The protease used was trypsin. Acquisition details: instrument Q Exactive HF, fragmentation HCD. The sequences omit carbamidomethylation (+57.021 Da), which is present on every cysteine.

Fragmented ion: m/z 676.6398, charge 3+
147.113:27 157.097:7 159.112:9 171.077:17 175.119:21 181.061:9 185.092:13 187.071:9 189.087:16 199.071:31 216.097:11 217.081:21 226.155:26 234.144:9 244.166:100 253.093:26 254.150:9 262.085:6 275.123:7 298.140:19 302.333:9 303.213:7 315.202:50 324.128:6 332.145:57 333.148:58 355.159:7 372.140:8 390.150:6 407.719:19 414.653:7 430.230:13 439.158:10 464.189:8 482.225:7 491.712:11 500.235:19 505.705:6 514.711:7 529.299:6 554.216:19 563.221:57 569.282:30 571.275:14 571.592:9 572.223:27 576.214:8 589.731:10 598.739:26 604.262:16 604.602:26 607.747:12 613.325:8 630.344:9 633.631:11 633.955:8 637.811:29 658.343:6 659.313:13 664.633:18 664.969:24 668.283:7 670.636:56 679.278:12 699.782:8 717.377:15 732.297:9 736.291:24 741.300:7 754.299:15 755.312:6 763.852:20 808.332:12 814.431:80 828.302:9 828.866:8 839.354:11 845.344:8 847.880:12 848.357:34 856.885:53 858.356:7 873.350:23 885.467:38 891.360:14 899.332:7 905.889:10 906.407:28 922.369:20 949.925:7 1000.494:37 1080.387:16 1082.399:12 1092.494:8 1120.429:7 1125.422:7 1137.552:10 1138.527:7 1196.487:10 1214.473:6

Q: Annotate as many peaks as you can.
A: y1 +K (147.11), y2 +P (244.17), y3 +A (315.20), y4 +D (430.23), y5 +V (529.30), y6 +T (630.34), y7 +S (717.38), y8 +P (814.43), y8^2 (407.72), y9 +A (885.47), y10 +D (1000.49), y11 +H (1137.55), y11^2 (569.28), y12^2 +H (637.81), y14^2 +HD (763.85), y16^2 +GE (856.89), y16^3 (571.59), y18^2 +SV (949.93), b2 +ES (217.08), b7 (754.30), b8 +H (891.36), b9^2 +H (514.71), b10^2 +D (572.22), b11 +A (1214.47), b11^2 (607.75), b13^2 +PS (699.78), y2-18 (226.16), y6-17 (613.33), y16-18^2 (847.88), b2-18 (199.07), b3-18 (298.14), b4-18 (355.16), b7-18 (736.29), b8-18 (873.35), b9-18^2 (505.71), b10-18 (1125.42), b10-18^2 (563.22), b11-18^2 (598.74), b14-18^2 (741.30), b16-18^2 (848.36), a2 (189.09), precursor-18^3 (670.64), internal VG (157.10), internal PS (185.09), internal GE (187.07), internal HD (253.09), internal HH (275.12), internal GEH (324.13), internal HDH (390.15), internal GEHD (439.16), internal PSTVD (500.24), internal PSTVDA (571.28)

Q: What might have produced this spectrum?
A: ESVGEHDHHDAPSTVDAPK
ID confidence: secure, 99%
Alternatives: none in contention